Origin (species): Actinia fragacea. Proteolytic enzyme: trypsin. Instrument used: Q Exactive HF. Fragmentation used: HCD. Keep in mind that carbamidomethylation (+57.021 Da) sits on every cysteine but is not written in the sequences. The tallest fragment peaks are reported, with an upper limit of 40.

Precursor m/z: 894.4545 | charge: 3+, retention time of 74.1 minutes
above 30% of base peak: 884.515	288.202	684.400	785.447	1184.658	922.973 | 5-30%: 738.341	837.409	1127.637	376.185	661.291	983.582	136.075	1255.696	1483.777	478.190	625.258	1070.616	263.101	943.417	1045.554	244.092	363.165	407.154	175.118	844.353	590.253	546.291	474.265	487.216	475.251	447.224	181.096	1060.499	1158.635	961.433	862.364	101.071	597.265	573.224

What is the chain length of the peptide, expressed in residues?
26 amino acid residues.

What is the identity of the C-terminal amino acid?
Arginine, written R.

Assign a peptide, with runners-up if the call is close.
AYQDFLVPTYGGNAGGSVVTPIADIR
Reliability: 99%
Not ruled out: none

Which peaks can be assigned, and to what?
immonium Q (101.071), immonium Y (136.075), y1 (175.118), QD internal (244.092), DF internal (263.101), y2 (288.202), b3 (363.165), DFL internal (376.185), YQD internal (407.154), y4 (474.265), DFLV internal (475.251), b4 (478.190), PTYGGN internal (590.253), a5 (597.265), b5 (625.258), y6 (684.400), b6 (738.341), y7 (785.447), b7 (837.409), y8 (884.515), y19^2+ (922.973), y9 (983.582), y10 (1070.616), y11 (1127.637), y12 (1184.658), y13 (1255.696), y16 (1483.777)

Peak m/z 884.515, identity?
Peak at m/z 884.515, assigned y8: the last 8 residues (VTPIADIR), charge 1+.

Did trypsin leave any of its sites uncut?
Missed sites: 0.

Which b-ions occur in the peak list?
b3, b4, b5, b6 and b7.